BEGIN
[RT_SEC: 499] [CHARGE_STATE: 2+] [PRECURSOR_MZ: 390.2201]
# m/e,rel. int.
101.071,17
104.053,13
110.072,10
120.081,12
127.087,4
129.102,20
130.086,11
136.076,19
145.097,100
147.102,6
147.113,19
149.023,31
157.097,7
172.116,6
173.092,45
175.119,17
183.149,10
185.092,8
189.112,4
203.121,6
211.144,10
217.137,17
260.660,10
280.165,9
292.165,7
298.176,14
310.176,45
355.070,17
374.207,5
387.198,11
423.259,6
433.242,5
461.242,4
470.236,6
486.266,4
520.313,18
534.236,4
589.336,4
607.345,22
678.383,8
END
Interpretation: TASPIYK
Probability correct: 0.99
Lower-ranked matches: none close
Modified residues: none
Formula: C36H58N8O11
Share of listed intensity explained: 68%
Cleavages seen: 6 of 6
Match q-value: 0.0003
Order taken from the database: none
Ions assigned: a2 at 145.097 | y2 at 310.176 | b2 at 173.092 | y5 at 607.345 | y1-H2O at 129.102 | y1 at 147.113 | immonium Y at 136.076 | y4 at 520.313 | internal SPI at 298.176 | y1-NH3 at 130.086 | internal PI at 211.144 | internal PI-CO at 183.149 | y4 2+ at 260.660 | internal SPI-H2O at 280.165 | internal SP at 185.092 | y6 at 678.383 | y2-H2O at 292.165 | internal SP-CO at 157.097 | y3 at 423.259 | internal PIY at 374.207 | internal SPIY at 461.242 | y5-H2O at 589.336

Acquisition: The sample was taken from Chlamydomonas reinhardtii. Sample conditions: strain: 21gr (CC-1690, mt+); genotype: wild type; material: cilia. Protease for the digest: trypsin. Which instrument and fragmentation? Q Exactive HF and HCD.